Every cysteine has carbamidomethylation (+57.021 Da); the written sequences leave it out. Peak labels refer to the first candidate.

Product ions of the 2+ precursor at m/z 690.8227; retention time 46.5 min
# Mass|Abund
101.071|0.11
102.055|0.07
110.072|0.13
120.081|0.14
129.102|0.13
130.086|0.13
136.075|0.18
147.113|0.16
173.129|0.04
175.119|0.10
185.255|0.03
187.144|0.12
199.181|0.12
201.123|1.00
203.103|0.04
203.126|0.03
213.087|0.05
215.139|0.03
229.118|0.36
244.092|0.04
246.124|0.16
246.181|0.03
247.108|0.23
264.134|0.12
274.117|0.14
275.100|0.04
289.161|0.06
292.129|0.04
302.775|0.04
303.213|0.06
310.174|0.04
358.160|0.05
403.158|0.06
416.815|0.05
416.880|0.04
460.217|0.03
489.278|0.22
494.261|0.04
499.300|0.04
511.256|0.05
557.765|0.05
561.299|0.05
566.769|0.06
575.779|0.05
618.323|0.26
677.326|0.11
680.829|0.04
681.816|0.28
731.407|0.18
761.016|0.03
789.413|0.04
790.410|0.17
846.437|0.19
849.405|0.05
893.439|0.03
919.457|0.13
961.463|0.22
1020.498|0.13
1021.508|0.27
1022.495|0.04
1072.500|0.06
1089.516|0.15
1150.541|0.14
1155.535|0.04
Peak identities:
- 101.071: a1
- 102.055: immonium E
- 136.075: immonium Y
- 175.119: y1
- 264.134: a2
- 274.117: b2-H2O
- 275.100: b2-NH3
- 289.161: y2
- 292.129: b2
- 358.160: internal DIE
- 403.158: b3-NH3
- 489.278: y4
- 618.323: y5
- 681.816: precursor-H2O^2
- 731.407: y6
- 846.437: y7
- 961.463: y8
- 1072.500: y9-NH3
- 1089.516: y9
Hits:
* QYQDDIESLNR (99%)
PTMs: none
Calculated monoisotopic mass: 1379.6317 Da
Error: -0.6 ppm
Bond coverage: 8 of 10
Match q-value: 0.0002
From protein: FGFR1 oncogene partner 2 homolog (Fgop2, Q9VM65)
Location: 46-56
Measured neutral mass: 1379.631 Da

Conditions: The sample is from Drosophila melanogaster. Sample details: material: flight muscle. The enzyme used for digestion was trypsin. Mass spectrometer: Q Exactive HF. Fragmentation method: HCD.